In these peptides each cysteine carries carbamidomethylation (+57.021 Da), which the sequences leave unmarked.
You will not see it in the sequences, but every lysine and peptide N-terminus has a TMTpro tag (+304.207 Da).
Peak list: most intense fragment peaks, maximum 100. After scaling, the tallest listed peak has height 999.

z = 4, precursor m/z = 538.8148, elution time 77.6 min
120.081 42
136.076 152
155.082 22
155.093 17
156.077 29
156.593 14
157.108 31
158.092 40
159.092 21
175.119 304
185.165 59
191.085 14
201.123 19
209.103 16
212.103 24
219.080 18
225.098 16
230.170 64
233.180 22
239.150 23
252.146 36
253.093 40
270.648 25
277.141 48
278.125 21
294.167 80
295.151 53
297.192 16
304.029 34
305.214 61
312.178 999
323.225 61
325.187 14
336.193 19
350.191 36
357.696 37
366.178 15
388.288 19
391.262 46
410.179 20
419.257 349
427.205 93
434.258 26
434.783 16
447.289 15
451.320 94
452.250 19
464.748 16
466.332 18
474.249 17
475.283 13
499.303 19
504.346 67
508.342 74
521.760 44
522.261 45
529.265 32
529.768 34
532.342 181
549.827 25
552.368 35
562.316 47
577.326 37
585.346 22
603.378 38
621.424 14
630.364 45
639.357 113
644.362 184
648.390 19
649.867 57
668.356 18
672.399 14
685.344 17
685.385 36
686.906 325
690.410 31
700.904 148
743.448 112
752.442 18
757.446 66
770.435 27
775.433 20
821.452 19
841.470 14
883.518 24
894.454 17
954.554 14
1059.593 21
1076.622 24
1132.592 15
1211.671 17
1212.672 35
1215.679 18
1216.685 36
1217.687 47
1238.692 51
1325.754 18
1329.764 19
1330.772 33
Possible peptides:
* NIASMVRPGGLLVIDHR [99%]
PTMs: only the fixed ones
Elemental formula: C88[13C]7H163N27[15N]2O25S
Matched intensity: 57%
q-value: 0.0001
Protein match: Glycine N-methyltransferase (Gnmt, P13255)
Protein's organism: Rattus norvegicus
Observed mass: 2151.230 Da
Explained peaks: 155.082 -> PG internal, 156.593 -> y2++, 157.108 -> y1-H2O, 158.092 -> y1-NH3, 175.119 -> y1, 191.085 -> SM-CO internal, 212.103 -> PGG internal, 219.080 -> SM internal, 225.098 -> DH-CO internal, 253.093 -> DH internal, 270.648 -> y4++, 294.167 -> y2-H2O, 295.151 -> y2-NH3, 305.214 -> tag ion, 312.178 -> y2, 325.187 -> PGGL internal, 366.178 -> IDH internal, 391.262 -> a1, 410.179 -> y3-NH3, 419.257 -> b1, 427.205 -> y3, 474.249 -> SMVR internal, 504.346 -> a2, 532.342 -> b2, 603.378 -> b3, 639.357 -> y5, 644.362 -> b10++, 672.399 -> b4-H2O, 690.410 -> b4, 700.904 -> b11++, 752.442 -> y6, 757.446 -> b12++, 775.433 -> y14++, 821.452 -> b5, 1059.593 -> b7-NH3, 1076.622 -> b7

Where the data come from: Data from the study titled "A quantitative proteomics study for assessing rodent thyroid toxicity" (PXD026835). The analysed material came from Rattus norvegicus. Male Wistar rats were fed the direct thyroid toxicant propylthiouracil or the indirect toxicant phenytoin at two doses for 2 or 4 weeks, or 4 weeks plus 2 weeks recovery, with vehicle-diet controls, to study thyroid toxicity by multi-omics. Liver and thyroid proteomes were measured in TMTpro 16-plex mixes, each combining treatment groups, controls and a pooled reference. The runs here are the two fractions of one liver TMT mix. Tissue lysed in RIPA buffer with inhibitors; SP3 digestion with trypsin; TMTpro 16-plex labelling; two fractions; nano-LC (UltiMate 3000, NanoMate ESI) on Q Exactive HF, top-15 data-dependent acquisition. Sample details: strain: Wistar (RjHan:WI), male; material: liver; fraction: 2. The digestion used trypsin. The instrument was Q Exactive HF, and the fragmentation method was HCD.